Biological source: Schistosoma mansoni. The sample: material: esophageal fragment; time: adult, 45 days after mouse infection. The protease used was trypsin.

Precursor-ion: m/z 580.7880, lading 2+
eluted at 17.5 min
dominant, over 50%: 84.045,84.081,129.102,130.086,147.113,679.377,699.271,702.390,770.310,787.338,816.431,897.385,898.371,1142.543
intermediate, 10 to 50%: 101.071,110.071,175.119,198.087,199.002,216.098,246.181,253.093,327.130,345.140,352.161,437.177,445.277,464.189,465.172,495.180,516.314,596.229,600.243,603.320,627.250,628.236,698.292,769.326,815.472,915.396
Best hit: QSEHYAAQVK
P(correct): 99%
Precursor error: -0.6 ppm | Intensity explained: 79% | Cleavages seen: 8 of 9 | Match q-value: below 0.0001 | Precursor neutral mass: 1159.561 Da
Fragment matches:
| m/z | ion |
|---|---|
| 84.045 | imm E-H2O |
| 84.081 | imm K-NH3 |
| 101.071 | a1 |
| 110.071 | imm H |
| 129.102 | y1-H2O |
| 130.086 | y1-NH3 |
| 147.113 | y1 |
| 198.087 | b2-H2O |
| 216.098 | b2 |
| 246.181 | y2 |
| 327.130 | b3-H2O |
| 345.140 | b3 |
| 445.277 | y4 |
| 464.189 | b4-H2O |
| 465.172 | b4-NH3 |
| 516.314 | y5 |
| 627.250 | b5-H2O |
| 628.236 | b5-NH3 |
| 679.377 | y6 |
| 698.292 | b6-H2O |
| 699.271 | b6-NH3 |
| 769.326 | b7-H2O |
| 770.310 | b7-NH3 |
| 787.338 | b7 |
| 816.431 | y7 |
| 897.385 | b8-H2O |
| 898.371 | b8-NH3 |
| 915.396 | b8 |